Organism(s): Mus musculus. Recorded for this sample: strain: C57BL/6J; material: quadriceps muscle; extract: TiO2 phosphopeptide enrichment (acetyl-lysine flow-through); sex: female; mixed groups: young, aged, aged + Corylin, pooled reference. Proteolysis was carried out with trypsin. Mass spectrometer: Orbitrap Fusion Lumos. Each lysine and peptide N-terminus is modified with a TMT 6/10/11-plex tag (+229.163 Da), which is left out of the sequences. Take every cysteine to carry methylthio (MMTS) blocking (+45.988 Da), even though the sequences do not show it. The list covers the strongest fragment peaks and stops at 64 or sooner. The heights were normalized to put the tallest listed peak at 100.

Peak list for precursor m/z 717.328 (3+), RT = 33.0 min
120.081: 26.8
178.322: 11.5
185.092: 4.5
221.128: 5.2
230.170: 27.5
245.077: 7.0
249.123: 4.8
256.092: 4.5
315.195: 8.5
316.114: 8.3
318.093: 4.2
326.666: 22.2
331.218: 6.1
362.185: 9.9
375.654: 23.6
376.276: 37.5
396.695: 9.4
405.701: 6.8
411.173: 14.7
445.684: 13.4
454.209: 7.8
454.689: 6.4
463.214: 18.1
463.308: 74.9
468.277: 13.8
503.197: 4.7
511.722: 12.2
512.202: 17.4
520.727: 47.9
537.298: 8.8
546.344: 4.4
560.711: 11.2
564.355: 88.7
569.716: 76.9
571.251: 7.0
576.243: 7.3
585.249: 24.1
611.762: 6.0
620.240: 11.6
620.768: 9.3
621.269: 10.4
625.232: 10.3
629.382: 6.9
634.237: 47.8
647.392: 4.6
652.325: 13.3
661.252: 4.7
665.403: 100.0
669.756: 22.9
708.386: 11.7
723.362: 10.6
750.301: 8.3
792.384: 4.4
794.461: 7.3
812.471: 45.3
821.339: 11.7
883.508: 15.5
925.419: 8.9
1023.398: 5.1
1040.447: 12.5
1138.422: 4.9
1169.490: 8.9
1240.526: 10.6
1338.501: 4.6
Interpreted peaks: 120.081 immonium F | 221.128 int. FT-CO | 230.170 cleaved tag | 245.077 int. DE | 249.123 int. FT | 316.114 int. DEA | 318.093 int. SDD | 326.666 b(4)-H3PO4++ | 331.218 b(1) | 362.185 b(5)-H3PO4++ | 375.654 b(4)++ | 376.276 y(1) | 405.701 b(6)-H3PO4++ | 411.173 b(5)++ | 445.684 b(6)-H2O++ | 454.689 b(6)++ | 463.214 b(7)-H3PO4++ | 463.308 y(2) | 468.277 b(2) | 503.197 b(7)-H2O++ | 512.202 b(7)++ | 520.727 b(8)-H3PO4++ | 537.298 b(3)-H3PO4 | 546.344 y(3)-H2O | 560.711 b(8)-H2O++ | 564.355 y(3) | 569.716 b(8)++ | 585.249 b(9)-H3PO4++ | 620.768 b(10)-H3PO4++ | 621.269 b(10)-H3PO4++ M+1 | 625.232 b(9)-H2O++ | 634.237 b(9)++ | 647.392 y(4)-H2O | 652.325 b(4)-H3PO4 | 665.403 y(4) | 669.756 b(10)++ | 723.362 b(5)-H3PO4 | 750.301 b(4) | 794.461 y(5)-H2O | 812.471 y(5) | 821.339 b(5) | 883.508 y(6) | 925.419 b(7)-H3PO4 | 1023.398 b(7) | 1040.447 b(8)-H3PO4 | 1138.422 b(8) | 1169.490 b(9)-H3PO4 | 1240.526 b(10)-H3PO4 | 1338.501 b(10)
Assignment: THS[Phospho]DASDDEAFTTSK
Confidence: very high
Chemical formula: C81[13C]8H139N20[15N]2O37P
Monoisotopic mass: 2148.9618 Da
Intensity explained: 89%
Protein match: Rho GTPase-activating protein 5 (Arhgap5, P97393)
Protein positions: 1172-1186
Neutral mass: 2148.962 Da